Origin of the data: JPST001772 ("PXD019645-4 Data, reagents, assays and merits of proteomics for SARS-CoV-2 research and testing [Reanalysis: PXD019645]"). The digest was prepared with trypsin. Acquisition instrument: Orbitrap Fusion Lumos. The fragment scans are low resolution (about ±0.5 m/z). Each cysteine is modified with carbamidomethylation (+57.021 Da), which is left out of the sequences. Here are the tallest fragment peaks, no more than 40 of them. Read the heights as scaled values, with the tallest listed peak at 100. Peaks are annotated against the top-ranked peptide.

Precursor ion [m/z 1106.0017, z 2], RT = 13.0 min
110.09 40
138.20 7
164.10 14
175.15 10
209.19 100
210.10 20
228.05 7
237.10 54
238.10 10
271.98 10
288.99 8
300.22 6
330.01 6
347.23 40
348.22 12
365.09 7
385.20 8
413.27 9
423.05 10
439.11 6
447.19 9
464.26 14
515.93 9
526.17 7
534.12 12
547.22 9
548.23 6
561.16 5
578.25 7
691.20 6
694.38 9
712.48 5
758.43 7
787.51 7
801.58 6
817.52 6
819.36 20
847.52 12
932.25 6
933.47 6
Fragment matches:
175.15  y1
209.19  a2
237.10  b2
347.23  b3-18
365.09  b3
447.19  y3-17
464.26  y3
561.16  y4-17
578.25  y4
691.20  y5
787.51  b6
817.52  b13(2+)
819.36  y6
Suggested sequence: HVQCFDLESYLQLNCER
ID confidence: secure, 99%
Next best: none found
Modified residues: only the fixed ones; Chemical formula: C94H143N27O31S2; Theoretical neutral mass: 2209.9885 Da; Bonds covered: 8 of 16